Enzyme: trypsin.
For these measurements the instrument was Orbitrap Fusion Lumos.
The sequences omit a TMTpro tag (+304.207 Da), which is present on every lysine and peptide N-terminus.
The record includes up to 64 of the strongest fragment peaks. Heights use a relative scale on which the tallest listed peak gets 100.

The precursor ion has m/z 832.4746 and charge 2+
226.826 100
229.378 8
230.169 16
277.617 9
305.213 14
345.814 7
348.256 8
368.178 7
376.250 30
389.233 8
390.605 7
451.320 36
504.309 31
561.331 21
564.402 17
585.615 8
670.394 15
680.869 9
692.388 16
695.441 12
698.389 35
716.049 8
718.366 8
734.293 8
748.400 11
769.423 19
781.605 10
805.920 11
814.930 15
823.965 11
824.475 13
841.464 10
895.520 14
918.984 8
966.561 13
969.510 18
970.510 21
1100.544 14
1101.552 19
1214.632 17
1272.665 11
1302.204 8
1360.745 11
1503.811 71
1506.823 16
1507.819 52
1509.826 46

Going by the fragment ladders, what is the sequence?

The precursor at m/z 832.4746, charge 2+, has a neutral mass of 1662.935 Da.

Beginning at water plus a proton (19.018), read the y ions from the C-terminus:
y1 451.320: +432.302 = K(+304.21)
y2 564.402: +113.082 = L/I
y3 695.441: +131.039 = M
y4 824.475: +129.034 = E
y5 895.520: +71.045 = A
y6 966.561: +71.041 = A
What remains between the final y ion and the whole peptide (MH+)? 697.38 = a gap, left open

b ions in order from the N-terminus, measured from a proton (1.007):
b1 376.250: +375.243 = A with the terminal +304.21
b2 504.309: +128.059 = Q
b3 561.331: +57.022 = G
b4 698.389: +137.058 = H
b5 769.423: +71.034 = A
b7 969.510: +200.087 = a gap that may be A + E (this step gives no order)
b8 1100.544: +131.034 = M
From: last b ion; to: whole peptide (MH+ - H2O); difference: 545.39 = a gap that may be K(+304.21) + L/I (this step gives no order)

AQGHAAEMLK, calculated mass 1662.937 Da, is the peptide that was matched. These steps cannot tell L from I.

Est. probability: 99%
Peak identities: 305.213 (tag ion), 348.256 (a1), 376.250 (b1), 451.320 (y1), 504.309 (b2), 561.331 (b3), 564.402 (y2), 670.394 (a4), 695.441 (y3), 698.389 (b4), 769.423 (b5), 823.965 (p-NH3²⁺), 824.475 (y4), 895.520 (y5), 966.561 (y6), 969.510 (b7), 970.510 (b7 iso1), 1100.544 (b8), 1101.552 (b8 iso1)